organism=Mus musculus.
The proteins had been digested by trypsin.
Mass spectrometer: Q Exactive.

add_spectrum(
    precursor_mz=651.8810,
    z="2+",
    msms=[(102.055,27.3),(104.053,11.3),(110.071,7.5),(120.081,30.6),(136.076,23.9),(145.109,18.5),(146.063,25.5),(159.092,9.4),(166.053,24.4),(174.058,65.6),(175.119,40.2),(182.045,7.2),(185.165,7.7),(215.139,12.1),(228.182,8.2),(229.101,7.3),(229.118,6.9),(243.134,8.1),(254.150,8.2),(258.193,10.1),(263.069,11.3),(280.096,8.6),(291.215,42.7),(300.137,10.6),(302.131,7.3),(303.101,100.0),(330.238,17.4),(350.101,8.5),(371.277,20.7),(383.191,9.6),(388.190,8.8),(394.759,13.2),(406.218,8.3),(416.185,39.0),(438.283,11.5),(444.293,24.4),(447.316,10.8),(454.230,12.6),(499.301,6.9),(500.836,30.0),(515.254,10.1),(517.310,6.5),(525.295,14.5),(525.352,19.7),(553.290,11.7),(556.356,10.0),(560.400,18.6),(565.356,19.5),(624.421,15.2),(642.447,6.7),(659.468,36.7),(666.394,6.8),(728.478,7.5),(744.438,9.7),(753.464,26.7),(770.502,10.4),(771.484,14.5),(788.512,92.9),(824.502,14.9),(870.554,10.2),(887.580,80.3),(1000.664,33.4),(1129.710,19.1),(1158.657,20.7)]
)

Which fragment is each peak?
mz,ion
303.101,b(2)
788.512,y(5)
887.580,y(6)
174.058,b(1)
175.119,y(1)
416.185,b(3)
659.468,y(4)
1000.664,y(7)
500.836,y(7)(2+)
102.055,imm(E)
146.063,a(1)
444.293,y(6)(2+)
565.356,y(8)(2+)
1129.710,y(8)
560.400,y(3)
145.109,tag ion
330.238,y(4)(2+)
771.484,y(5)-NH3
394.759,y(5)(2+)
215.139,int EL-CO
104.053,imm(M)
447.316,y(2)
770.502,y(5)-H2O
870.554,y(6)-NH3
515.254,b(4)
556.356,y(8)-H2O(2+)
388.190,a(3)
243.134,int EL
229.118,int VE
642.447,y(4)-NH3

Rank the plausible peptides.
(ac)-MELVEVLK(itraq4)R
P(correct): 0.99